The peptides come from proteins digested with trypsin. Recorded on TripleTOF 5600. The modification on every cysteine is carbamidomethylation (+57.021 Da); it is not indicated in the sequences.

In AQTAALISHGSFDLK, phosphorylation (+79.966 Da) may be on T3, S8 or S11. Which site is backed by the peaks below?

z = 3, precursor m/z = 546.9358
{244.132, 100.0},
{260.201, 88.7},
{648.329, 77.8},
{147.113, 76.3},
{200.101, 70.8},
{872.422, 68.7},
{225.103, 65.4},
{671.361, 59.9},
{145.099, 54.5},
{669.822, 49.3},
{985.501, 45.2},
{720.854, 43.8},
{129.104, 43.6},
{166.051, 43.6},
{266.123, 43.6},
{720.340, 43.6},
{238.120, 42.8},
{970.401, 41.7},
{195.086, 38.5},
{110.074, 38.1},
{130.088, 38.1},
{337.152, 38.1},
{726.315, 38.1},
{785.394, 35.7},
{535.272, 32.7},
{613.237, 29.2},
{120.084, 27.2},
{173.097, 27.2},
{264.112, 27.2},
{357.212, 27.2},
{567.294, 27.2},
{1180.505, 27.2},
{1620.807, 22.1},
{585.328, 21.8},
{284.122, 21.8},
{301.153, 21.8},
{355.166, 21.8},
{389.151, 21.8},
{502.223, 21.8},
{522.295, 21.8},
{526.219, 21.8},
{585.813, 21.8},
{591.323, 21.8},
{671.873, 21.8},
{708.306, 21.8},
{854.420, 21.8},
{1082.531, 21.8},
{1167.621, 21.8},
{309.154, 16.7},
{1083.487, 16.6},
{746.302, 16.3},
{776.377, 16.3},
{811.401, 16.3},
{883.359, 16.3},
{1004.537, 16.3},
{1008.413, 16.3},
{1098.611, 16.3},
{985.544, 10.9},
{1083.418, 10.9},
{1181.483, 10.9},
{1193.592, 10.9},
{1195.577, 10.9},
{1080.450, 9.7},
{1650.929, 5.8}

With the modification at S11, the peptide reads AQTAALISHGS[Phospho]FDLK. When tested against y6 at 746.302 and y7 at 883.359, the placement at S11 holds and the placement at S8 does not. b3 at 301.153, y12 2+ at 669.822 and y8 at 970.401: consistent with S11, not with T3.

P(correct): 99%
Matched peaks:
y2 260.201
y6-H3PO4 648.329
y1 147.113
b2 200.101
y8-H3PO4 872.422
y13-H3PO4 2+ 671.361
y12 2+ 669.822
y9-H3PO4 985.501
y13 2+ 720.340
y8 970.401
int. HG 195.086
imm H 110.074
y1-NH3 130.088
y7-H3PO4 785.394
imm F 120.084
y3-H2O 357.212
y11-H3PO4 2+ 585.328
b3-NH3 284.122
b3 301.153
b4-NH3 355.166
y4 522.295
y5-H3PO4 591.323
y9 1083.487
y6 746.302
y7 883.359
y10-H3PO4 1098.611